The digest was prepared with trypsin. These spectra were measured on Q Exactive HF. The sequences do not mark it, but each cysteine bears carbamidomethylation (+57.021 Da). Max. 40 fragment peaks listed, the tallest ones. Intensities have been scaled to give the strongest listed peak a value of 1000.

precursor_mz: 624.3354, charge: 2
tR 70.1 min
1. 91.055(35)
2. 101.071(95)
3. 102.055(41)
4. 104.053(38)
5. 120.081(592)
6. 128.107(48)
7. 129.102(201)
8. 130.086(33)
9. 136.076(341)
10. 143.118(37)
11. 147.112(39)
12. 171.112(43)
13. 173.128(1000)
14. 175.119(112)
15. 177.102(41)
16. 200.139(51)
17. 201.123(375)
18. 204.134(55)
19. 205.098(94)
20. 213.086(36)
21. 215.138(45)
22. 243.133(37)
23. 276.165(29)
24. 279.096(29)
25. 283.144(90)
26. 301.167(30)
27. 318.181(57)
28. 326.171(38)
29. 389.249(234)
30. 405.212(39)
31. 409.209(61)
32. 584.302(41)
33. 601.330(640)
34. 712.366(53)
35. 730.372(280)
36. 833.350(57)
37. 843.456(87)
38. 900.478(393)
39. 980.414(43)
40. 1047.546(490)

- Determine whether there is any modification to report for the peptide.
  No modifications to list.

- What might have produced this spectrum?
  TVFGIEPDLTR
Certainty: firm, 99%
Other candidates: none

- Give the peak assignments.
  immonium E: 102.055
immonium F: 120.081
GI-CO internal: 143.118
GI internal: 171.112
a2: 173.128
y1: 175.119
FG-CO internal: 177.102
b2: 201.123
FG internal: 205.098
PD internal: 213.086
LT internal: 215.138
IE internal: 243.133
y2: 276.165
y5^2: 301.167
FGI internal: 318.181
PDL internal: 326.171
y3: 389.249
b4: 405.212
y5-NH3: 584.302
y5: 601.330
y6-H2O: 712.366
y6: 730.372
y7: 843.456
y8: 900.478
y9: 1047.546

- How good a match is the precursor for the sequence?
  Referenced to the computed m/z of 624.3352, the error is +0.4 ppm.

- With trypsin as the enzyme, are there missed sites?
  It has none.

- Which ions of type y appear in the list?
  y1, y2, y3, y5, y6, y7, y8 and y9.

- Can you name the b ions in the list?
  b2 and b4.